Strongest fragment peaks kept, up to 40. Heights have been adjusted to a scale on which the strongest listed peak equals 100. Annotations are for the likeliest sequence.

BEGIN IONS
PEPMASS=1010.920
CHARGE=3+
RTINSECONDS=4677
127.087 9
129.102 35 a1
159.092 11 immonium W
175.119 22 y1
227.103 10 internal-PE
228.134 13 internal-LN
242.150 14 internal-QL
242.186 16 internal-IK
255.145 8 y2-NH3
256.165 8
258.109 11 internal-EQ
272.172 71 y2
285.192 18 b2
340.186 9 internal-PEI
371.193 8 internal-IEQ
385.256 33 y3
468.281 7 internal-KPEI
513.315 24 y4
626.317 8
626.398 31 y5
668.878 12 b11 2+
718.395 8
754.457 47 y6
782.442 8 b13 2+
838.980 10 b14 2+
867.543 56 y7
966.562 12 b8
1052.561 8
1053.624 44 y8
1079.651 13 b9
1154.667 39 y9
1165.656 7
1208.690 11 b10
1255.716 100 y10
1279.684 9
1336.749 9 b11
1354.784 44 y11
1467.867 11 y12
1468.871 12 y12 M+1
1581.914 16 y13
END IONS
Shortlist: {"[+43.0058]-LKPEIKDVIEQLNLVTTWLQLQIPR": "probable"}
Intensity explained: 93% | From protein: Proteasome activator complex subunit 1 (PSME1, Q06323) | Organism: Homo sapiens

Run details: Organism(s): Homo sapiens. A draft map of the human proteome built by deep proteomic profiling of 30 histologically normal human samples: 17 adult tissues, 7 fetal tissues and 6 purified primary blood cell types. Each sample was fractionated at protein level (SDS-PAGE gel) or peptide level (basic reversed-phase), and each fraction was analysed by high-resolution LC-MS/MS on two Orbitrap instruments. Recorded for this sample: clinical group: histologically normal; time: adult; material: natural killer cells; extract: basic reversed-phase peptide fractionation; method: basic reversed-phase fractionation, LTQ Orbitrap Elite; fraction: 17. The protein sample was treated with trypsin for digestion. Fragmentation = HCD.